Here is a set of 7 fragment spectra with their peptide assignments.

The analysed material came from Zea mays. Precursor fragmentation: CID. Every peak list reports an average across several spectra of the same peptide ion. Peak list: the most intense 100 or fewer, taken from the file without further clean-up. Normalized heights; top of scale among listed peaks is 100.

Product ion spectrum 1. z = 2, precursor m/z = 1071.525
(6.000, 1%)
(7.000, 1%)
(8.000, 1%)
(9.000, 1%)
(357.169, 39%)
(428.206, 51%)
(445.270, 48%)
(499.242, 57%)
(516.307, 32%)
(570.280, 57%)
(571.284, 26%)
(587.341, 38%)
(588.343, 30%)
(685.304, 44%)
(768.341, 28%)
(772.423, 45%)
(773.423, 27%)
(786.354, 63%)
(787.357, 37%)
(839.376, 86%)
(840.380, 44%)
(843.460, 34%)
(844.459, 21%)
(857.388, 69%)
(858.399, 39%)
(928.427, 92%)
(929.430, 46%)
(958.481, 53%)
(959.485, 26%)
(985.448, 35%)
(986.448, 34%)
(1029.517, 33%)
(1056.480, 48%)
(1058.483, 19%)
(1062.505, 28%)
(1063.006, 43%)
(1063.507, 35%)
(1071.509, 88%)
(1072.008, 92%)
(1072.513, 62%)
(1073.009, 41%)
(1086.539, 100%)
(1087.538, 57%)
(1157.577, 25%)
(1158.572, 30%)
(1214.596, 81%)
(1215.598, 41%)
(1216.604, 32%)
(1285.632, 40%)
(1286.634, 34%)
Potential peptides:
#1 DAAVAAADTAAGAGADAGQAAAVQK - 0.99
Modifications: none; Backbone bonds with an ion: 17 of 24; Stretches of unproven order: D1-V4, G18-Q19, A22-K25
Annotation:
357.169: b4
428.206: b5
445.270: y4
499.242: b6
516.307: y5
570.280: b7
571.284: b7 13C
587.341: y6
685.304: b8
768.341: b9-H2O
772.423: y8
773.423: y8 13C
786.354: b9
787.357: b9 13C
839.376: b10-H2O
840.380: b10-H2O 13C
843.460: y9
844.459: y9 13C
857.388: b10
858.399: b10 13C
928.427: b11
929.430: b11 13C
958.481: y10
959.485: y10 13C
985.448: b12
986.448: b12 13C
1029.517: y11
1056.480: b13
1062.505: p-H2O^2
1063.006: p-NH3^2
1063.507: p-NH3^2 13C
1071.509: p^2
1072.008: p^2 13C
1072.513: p^2 13C2
1073.009: p^2 13C3
1086.539: y12
1087.538: y12 13C
1157.577: y13
1158.572: y13 13C
1214.596: y14
1215.598: y14 13C
1216.604: y14 13C2
1285.632: y15
1286.634: y15 13C

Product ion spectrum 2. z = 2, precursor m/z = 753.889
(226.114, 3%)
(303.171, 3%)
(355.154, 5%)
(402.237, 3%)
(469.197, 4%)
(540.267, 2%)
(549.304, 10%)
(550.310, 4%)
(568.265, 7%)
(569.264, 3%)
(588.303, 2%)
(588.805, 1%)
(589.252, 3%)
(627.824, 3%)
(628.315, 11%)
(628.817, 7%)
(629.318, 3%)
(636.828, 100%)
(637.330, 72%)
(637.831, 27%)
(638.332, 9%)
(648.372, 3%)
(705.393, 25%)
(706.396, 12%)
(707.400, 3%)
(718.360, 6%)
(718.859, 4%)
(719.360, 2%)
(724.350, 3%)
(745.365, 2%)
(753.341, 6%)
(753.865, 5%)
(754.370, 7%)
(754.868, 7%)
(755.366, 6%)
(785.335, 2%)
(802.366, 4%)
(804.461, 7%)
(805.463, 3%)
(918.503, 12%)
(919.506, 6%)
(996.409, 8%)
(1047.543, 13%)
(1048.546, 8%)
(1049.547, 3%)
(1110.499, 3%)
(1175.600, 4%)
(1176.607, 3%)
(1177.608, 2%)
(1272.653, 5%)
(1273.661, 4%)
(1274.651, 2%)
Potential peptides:
#1 AYPQENVGVFVQR - 0.99
Modifications: none; Backbone bonds with an ion: 11 of 12; Stretches of unproven order: Q12-R13
Annotation:
226.114: int. PQ
303.171: y2
355.154: int. PQE
402.237: y3
469.197: int. PQEN
549.304: y4
550.310: y4 13C
568.265: int. PQENV
569.264: int. PQENV 13C
588.303: y10^2
588.805: y10^2 13C
589.252: b5
627.824: y11-H2O^2
628.315: y11-NH3^2
628.817: y11-NH3^2 13C
629.318: y11-NH3^2 13C2
636.828: y11^2
637.330: y11^2 13C
637.831: y11^2 13C2
638.332: y11^2 13C3
648.372: y5
705.393: y6
706.396: y6 13C
707.400: y6 13C2
718.360: y12^2
718.859: y12^2 13C
719.360: y12^2 13C2
745.365: p-NH3^2
785.335: b7-NH3
802.366: b7
804.461: y7
805.463: y7 13C
918.503: y8
919.506: y8 13C
1047.543: y9
1048.546: y9 13C
1049.547: y9 13C2
1175.600: y10
1176.607: y10 13C
1177.608: y10 13C2
1272.653: y11
1273.661: y11 13C
1274.651: y11 13C2

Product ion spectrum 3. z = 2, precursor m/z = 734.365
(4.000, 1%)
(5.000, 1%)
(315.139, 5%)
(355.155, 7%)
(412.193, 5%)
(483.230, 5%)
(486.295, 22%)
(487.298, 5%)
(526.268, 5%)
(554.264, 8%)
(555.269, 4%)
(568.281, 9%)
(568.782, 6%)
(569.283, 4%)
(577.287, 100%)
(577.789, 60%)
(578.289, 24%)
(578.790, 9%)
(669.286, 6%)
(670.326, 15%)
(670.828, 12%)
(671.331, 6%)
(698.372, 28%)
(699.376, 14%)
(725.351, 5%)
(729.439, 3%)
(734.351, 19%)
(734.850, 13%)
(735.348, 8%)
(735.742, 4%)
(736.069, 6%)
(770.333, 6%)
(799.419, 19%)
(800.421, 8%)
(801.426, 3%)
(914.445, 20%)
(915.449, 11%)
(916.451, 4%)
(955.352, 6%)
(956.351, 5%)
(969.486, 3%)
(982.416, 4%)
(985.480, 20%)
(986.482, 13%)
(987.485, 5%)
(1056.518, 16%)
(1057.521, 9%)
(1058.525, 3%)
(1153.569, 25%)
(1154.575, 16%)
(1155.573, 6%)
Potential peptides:
#1 AGWPAADTPDPTLR - 0.99
Modifications: none; Backbone bonds with an ion: 8 of 13; Stretches of unproven order: A1-G2, P9-D10, P11-R14
Annotation:
315.139: b3
355.155: int. PAAD
412.193: b4
483.230: b5
486.295: y4
487.298: y4 13C
526.268: a6
554.264: b6
555.269: b6 13C
568.281: y11-H2O^2
568.782: y11-H2O^2 13C
569.283: y11-H2O^2 13C2
577.287: y11^2
577.789: y11^2 13C
578.289: y11^2 13C2
578.790: y11^2 13C3
669.286: b7
670.326: y12^2
670.828: y12^2 13C
671.331: y12^2 13C2
698.372: y6
699.376: y6 13C
725.351: p-H2O^2
734.351: p^2
734.850: p^2 13C
735.348: p^2 13C2
770.333: b8
799.419: y7
800.421: y7 13C
801.426: y7 13C2
914.445: y8
915.449: y8 13C
916.451: y8 13C2
982.416: b10
985.480: y9
986.482: y9 13C
987.485: y9 13C2
1056.518: y10
1057.521: y10 13C
1058.525: y10 13C2
1153.569: y11
1154.575: y11 13C
1155.573: y11 13C2

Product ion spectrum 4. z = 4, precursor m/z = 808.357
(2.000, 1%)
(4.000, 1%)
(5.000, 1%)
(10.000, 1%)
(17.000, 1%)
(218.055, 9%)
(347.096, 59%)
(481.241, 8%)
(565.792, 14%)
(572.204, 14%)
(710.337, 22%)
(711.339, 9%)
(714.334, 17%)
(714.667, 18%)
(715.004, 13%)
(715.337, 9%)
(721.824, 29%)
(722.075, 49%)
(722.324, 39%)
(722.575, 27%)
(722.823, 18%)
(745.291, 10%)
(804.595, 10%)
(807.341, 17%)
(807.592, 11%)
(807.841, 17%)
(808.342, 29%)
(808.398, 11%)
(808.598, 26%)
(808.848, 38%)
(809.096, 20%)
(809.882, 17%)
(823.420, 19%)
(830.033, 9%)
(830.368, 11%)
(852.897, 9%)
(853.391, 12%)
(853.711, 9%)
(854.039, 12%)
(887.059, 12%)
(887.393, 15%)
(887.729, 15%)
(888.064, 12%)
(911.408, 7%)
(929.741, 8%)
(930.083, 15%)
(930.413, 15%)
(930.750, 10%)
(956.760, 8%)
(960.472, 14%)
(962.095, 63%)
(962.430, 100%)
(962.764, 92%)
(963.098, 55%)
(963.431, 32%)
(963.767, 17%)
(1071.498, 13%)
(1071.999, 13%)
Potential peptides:
#1 C[+57.0215]GEPGATAC[+57.0215]ADPTTHWSWDGIHLTEAAYR - 0.90
Modifications: carbamidomethylation on C1 and carbamidomethylation on C9; Backbone bonds with an ion: 10 of 28; Stretches of unproven order: C1-G2, G5-A6, T7-D11, P12-H15, W16-D19, G20-I21, T24-R29
Annotation:
218.055: b2
347.096: b3
481.241: int. HLTE
565.792: y10^2
572.204: b6
710.337: y6
711.339: y6 13C
714.334: y18^3
714.667: y18^3 13C
715.004: y18^3 13C2
715.337: y18^3 13C3
721.824: y26^4
722.075: y26^4 13C
722.324: y26^4 13C2
722.575: y26^4 13C3
808.342: p^4
808.598: p^4 13C
808.848: p^4 13C2
809.096: p^4 13C3
823.420: y7
852.897: y14^2
853.391: y14^2 13C
887.059: y23^3
887.393: y23^3 13C
887.729: y23^3 13C2
888.064: y23^3 13C3
929.741: y25^3
930.083: y25^3 13C
930.413: y25^3 13C2
930.750: y25^3 13C3
960.472: y8
962.095: y26^3
962.430: y26^3 13C
962.764: y26^3 13C2
963.098: y26^3 13C3

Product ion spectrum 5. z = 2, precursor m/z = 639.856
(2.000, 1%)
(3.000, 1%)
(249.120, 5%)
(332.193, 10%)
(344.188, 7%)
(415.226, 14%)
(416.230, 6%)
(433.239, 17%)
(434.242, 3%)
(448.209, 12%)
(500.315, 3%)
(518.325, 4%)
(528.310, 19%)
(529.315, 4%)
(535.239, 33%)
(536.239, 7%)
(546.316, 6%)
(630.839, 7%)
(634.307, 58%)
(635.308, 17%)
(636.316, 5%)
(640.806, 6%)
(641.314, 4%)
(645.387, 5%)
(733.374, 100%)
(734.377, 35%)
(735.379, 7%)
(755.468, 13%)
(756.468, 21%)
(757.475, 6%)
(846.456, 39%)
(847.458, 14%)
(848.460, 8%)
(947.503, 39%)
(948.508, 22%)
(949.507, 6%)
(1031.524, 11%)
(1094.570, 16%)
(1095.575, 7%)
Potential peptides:
#1 ALFTIVVSGTDR - 0.99
Modifications: none; Backbone bonds with an ion: 7 of 11; Stretches of unproven order: A1-L2, G9-R12
Annotation:
249.120: int. FT
332.193: b3
415.226: b4-H2O
416.230: b4-H2O 13C
433.239: b4
434.242: b4 13C
448.209: y4
518.325: a5
528.310: b5-H2O
529.315: b5-H2O 13C
535.239: y5
536.239: y5 13C
546.316: b5
630.839: p-H2O^2
634.307: y6
635.308: y6 13C
636.316: y6 13C2
645.387: b6
733.374: y7
734.377: y7 13C
735.379: y7 13C2
846.456: y8
847.458: y8 13C
848.460: y8 13C2
947.503: y9
948.508: y9 13C
949.507: y9 13C2
1094.570: y10
1095.575: y10 13C

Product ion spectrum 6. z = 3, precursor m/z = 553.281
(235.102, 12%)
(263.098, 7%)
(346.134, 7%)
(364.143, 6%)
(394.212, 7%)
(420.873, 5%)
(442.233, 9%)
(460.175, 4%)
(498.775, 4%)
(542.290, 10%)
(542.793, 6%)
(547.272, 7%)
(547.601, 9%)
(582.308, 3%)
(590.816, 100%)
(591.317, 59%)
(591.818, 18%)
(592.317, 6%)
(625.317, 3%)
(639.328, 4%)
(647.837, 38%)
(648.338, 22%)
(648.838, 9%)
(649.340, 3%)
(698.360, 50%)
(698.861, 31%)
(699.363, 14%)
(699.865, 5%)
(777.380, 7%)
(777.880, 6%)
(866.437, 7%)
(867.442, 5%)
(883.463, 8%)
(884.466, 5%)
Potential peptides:
#1 DFTNPSLPTEQRPR - 0.90
Modifications: none; Backbone bonds with an ion: 6 of 13; Stretches of unproven order: D1-F2, P8-R14
Annotation:
235.102: a2
263.098: b2
346.134: b3-H2O
364.143: b3
442.233: y7^2
460.175: b4-H2O
498.775: y8^2
542.290: y9^2
542.793: y9^2 13C
547.272: p-H2O^3
547.601: p-NH3^3
582.308: y10-NH3^2
590.816: y10^2
591.317: y10^2 13C
591.818: y10^2 13C2
592.317: y10^2 13C3
625.317: int. PSLPTE
639.328: y11-NH3^2
647.837: y11^2
648.338: y11^2 13C
648.838: y11^2 13C2
649.340: y11^2 13C3
698.360: y12^2
698.861: y12^2 13C
699.363: y12^2 13C2
699.865: y12^2 13C3
866.437: y7-NH3
867.442: y7-NH3 13C
883.463: y7
884.466: y7 13C

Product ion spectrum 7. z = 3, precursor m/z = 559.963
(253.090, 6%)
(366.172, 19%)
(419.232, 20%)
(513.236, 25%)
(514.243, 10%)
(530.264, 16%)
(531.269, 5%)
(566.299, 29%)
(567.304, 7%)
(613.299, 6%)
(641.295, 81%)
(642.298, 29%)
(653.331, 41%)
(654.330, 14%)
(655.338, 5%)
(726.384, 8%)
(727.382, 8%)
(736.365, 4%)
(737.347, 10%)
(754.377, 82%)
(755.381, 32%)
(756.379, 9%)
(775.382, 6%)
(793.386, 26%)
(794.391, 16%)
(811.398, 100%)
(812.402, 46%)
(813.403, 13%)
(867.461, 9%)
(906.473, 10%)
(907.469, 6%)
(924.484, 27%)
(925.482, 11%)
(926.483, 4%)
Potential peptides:
#1 DHLFQLLGTSFFPR - 0.99
Modifications: none; Backbone bonds with an ion: 10 of 13; Stretches of unproven order: D1-H2, F12-R14
Annotation:
253.090: b2
366.172: b3
419.232: y3
513.236: b4
514.243: b4 13C
566.299: y4
567.304: y4 13C
613.299: a5
641.295: b5
642.298: b5 13C
653.331: y5
654.330: y5 13C
655.338: y5 13C2
726.384: a6
736.365: b6-H2O
737.347: b6-NH3
754.377: b6
755.381: b6 13C
756.379: b6 13C2
793.386: y7-H2O
794.391: y7-H2O 13C
811.398: y7
812.402: y7 13C
813.403: y7 13C2
867.461: b7
906.473: b8-H2O
907.469: b8-H2O 13C
924.484: b8
925.482: b8 13C
926.483: b8 13C2